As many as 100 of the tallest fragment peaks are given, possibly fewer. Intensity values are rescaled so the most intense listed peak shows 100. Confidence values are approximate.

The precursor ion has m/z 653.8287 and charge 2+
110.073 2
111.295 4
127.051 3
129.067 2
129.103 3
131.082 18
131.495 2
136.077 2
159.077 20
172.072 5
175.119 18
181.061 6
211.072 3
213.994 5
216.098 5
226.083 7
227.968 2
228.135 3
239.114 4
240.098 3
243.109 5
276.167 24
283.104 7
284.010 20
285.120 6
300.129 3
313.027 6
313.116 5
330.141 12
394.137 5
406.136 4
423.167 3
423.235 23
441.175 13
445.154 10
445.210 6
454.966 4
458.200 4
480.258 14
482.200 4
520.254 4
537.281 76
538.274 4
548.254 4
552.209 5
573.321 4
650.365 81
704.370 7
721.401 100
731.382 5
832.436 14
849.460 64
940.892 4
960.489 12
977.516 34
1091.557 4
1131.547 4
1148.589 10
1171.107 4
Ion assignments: 129.067: AG internal, 131.082: a2+, 159.077: b2+, 172.072: GN internal, 175.119: y1+, 216.098: b3+, 228.135: LN internal, 243.109: NQ internal, 276.167: y2+, 300.129: GNQ internal, 313.116: b4-NH3+, 330.141: b4+, 423.235: y3+, 441.175: b5-NH3+, 458.200: b5+, 480.258: y8-H2O++, 520.254: y4-NH3+, 537.281: y4+, 650.365: y5+, 704.370: y6-NH3+, 721.401: y6+, 832.436: y7-NH3+, 849.460: y7+, 960.489: y8-NH3+, 977.516: y8+, 1091.557: y9+, 1131.547: y10-NH3+, 1148.589: y10+
Interpretation: SAGNQQALNFTR (0.99)
Molecular formula: C54H87N19O19; Theoretical neutral mass: 1305.6426 Da; Bond coverage: 10 of 11; Precursor neutral mass: 1305.643 Da; Residues the ladder does not order: S1-A2

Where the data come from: Derived from Homo sapiens. Which fragmentation method? HCD.